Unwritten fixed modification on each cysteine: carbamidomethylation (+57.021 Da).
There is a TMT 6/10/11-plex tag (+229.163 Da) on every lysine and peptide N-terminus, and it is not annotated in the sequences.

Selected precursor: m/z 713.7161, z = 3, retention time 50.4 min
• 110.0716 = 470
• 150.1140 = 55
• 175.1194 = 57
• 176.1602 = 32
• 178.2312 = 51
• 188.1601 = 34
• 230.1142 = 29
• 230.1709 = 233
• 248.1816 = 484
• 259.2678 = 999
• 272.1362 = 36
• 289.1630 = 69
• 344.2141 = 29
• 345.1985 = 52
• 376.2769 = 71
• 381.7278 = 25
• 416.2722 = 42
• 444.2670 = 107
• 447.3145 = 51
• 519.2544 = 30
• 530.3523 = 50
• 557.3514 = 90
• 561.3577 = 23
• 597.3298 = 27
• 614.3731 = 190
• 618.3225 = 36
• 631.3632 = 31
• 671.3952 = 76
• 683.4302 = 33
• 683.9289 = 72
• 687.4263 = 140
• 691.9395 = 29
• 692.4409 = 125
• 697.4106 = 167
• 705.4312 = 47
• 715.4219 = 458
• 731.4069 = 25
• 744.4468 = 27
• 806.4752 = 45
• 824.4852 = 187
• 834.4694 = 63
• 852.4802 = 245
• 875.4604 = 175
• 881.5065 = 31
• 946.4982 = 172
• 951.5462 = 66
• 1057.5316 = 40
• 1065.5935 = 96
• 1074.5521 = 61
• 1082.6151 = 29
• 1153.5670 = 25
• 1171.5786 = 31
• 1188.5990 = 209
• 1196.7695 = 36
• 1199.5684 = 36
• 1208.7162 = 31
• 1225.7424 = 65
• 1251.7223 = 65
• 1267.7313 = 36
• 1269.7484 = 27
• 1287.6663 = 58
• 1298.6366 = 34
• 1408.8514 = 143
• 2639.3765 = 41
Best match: DVLGTHVNQAGSLVTENR
Match probability: 99%
Mods: only the fixed ones
Theoretical neutral mass: 2138.1283 Da
Error: -0.8 ppm
Share of listed intensity explained: 55%
Bonds covered: 15 of 17
Species: Bacillus subtilis
Precursor neutral mass: 2138.126 Da
Annotation:
mz,ion
175.1194,y1
289.1630,y2
519.2544,y4
618.3225,y5
731.4069,y6
875.4604,y8
946.4982,y9
1074.5521,y10
1188.5990,y11
1287.6663,y12
345.1985,b1
444.2670,b2
557.3514,b3
614.3731,b4
715.4219,b5
852.4802,b6
951.5462,b7
1065.5935,b8
597.3298,b9++
272.1362,y2-NH3
1057.5316,y10-NH3
1171.5786,y11-NH3
697.4106,b5-H2O
834.4694,b6-H2O
416.2722,a2
687.4263,a5
824.4852,a6
110.0716,immonium H
230.1709,cleaved tag

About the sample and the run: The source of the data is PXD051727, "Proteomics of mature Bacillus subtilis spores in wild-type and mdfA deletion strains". Sample species: Bacillus subtilis PY79. Experimental condition: strain: PY79; material: mature spores; extract: high pH reversed-phase peptide fraction; fraction: 6. Proteolysis: trypsin. Data were collected on Orbitrap Fusion.